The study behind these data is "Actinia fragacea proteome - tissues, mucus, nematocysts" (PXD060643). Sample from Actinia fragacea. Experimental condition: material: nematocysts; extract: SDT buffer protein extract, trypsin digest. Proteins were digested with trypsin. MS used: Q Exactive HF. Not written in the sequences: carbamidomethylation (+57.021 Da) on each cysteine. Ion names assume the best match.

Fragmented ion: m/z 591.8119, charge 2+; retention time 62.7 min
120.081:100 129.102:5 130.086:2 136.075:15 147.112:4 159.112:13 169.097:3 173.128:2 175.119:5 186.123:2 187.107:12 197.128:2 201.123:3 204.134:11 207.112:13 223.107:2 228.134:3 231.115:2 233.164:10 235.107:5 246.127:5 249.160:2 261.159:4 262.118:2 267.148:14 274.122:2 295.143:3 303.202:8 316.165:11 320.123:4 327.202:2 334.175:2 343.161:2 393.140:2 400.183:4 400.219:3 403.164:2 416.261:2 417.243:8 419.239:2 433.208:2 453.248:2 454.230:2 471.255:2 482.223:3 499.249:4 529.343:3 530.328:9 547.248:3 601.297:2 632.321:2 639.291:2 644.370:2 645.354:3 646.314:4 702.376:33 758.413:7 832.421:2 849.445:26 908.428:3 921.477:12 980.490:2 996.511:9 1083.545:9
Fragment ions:
120.081  immonium F
129.102  y1-H2O
130.086  y1-NH3
147.112  y1
159.112  a2
169.097  b2-H2O
186.123  y2-H2O
187.107  b2
204.134  y2
207.112  internal SF-CO
228.134  internal LN
235.107  internal SF
267.148  internal FF-CO
295.143  internal FF
303.202  y3
316.165  b3-H2O
320.123  internal FGD
327.202  internal LNV
334.175  b3
343.161  internal DLN
400.183  internal GDLN
400.219  y4-NH3
417.243  y4
433.208  internal FGDL
530.328  y5
645.354  y6
702.376  y7
832.421  y8-NH3
849.445  y8
996.511  y9
1083.545  y10
Peptide: VSFFGDLNVGK - 0.99
Formula: C55H83N13O16
Monoisotopic mass: 1181.6081 Da
Mass error: +1.0 ppm
Measured neutral mass: 1181.609 Da
Order taken from the database: none